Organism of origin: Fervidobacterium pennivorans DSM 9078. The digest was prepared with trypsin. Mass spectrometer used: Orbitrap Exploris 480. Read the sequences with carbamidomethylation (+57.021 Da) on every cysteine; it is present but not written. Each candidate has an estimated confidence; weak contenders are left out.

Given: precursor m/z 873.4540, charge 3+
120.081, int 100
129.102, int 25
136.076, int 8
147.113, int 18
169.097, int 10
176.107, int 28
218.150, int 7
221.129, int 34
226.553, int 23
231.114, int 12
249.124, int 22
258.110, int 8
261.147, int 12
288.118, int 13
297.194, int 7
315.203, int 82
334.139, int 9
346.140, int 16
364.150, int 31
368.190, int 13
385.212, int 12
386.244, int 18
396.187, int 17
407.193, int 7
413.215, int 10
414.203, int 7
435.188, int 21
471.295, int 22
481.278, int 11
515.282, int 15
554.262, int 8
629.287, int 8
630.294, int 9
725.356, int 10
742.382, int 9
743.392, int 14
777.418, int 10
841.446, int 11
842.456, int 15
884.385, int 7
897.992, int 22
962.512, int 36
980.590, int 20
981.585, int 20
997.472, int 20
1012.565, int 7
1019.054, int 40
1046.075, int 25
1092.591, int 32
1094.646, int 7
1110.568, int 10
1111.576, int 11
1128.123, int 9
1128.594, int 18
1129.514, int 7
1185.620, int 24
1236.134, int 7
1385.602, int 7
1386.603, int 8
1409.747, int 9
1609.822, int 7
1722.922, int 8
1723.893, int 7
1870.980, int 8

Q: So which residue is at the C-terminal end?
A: K = lysine.

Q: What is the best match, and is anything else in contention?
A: FTDAFLELQNGRVDAVVLDEAPAK
Certainty: high
Runners-up: none in contention

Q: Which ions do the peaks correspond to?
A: F immonium (120.08), y1-H2O+ (129.10), y1+ (147.11), internal AP (169.10), y2+ (218.15), a2+ (221.13), b2-H2O+ (231.11), b2+ (249.12), internal TDA (288.12), y3-H2O+ (297.19), y3+ (315.20), internal DAF (334.14), b3-H2O+ (346.14), b3+ (364.15), y4+ (386.24), a4+ (407.19), internal LQNG (413.22), b4+ (435.19), y5+ (515.28), y7+ (743.39), y15++ (777.42), y16++ (841.45), y8+ (842.46), y17++ (897.99), y18++ (962.51), y10+ (1012.57), y19++ (1019.05), y20++ (1092.59), y11-NH3+ (1110.57), y11-NH3+ iso1 (1111.58), y22++ (1185.62), y23++ (1236.13)

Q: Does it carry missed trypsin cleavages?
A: n = 1; after R12.

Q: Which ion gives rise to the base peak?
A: You are looking at F immonium at m/z 120.081, which corresponds to the immonium ion of phenylalanine.

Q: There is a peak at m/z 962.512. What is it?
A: Ion y18++ is the peak at m/z 962.512: the last 18 residues (ELQNGRVDAVVLDEAPAK), charge 2+.

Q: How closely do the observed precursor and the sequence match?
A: The computed m/z is 873.4535; the error is therefore +0.5 ppm.